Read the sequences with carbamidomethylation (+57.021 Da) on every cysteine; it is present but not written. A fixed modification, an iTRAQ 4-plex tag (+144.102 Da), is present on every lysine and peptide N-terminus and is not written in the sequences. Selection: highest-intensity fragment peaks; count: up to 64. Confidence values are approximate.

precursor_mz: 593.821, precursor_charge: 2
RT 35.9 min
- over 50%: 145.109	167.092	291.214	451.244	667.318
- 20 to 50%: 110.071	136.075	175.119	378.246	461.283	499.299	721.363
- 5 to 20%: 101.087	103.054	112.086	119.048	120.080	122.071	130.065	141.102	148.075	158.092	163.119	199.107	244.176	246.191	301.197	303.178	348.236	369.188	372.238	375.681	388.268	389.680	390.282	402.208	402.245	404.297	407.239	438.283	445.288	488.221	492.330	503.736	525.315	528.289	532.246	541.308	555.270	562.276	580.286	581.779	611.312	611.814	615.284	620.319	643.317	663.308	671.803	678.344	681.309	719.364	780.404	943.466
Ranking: {"VYLSECK": 0.99}
Mods: only the fixed ones; Molecular formula: C47[13C]6H87N11[15N]2O15S; Bond coverage: 6 of 6; Order taken from the database: none
Fragment matches: 136.075 -> imm Y, 145.109 -> cleaved tag, 244.176 -> b1, 291.214 -> y1, 407.239 -> b2, 451.244 -> y2, 492.330 -> a3, 562.276 -> y3-H2O, 580.286 -> y3, 667.318 -> y4, 780.404 -> y5, 943.466 -> y6

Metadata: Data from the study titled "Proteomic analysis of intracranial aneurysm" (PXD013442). The sample was taken from Homo sapiens. The sample: material: brain vessel tissue; groups in itraq mix: control and three intracranial aneurysm subgroups (pooled). The digest was prepared with trypsin. Spectra were recorded on LTQ Orbitrap using HCD fragmentation.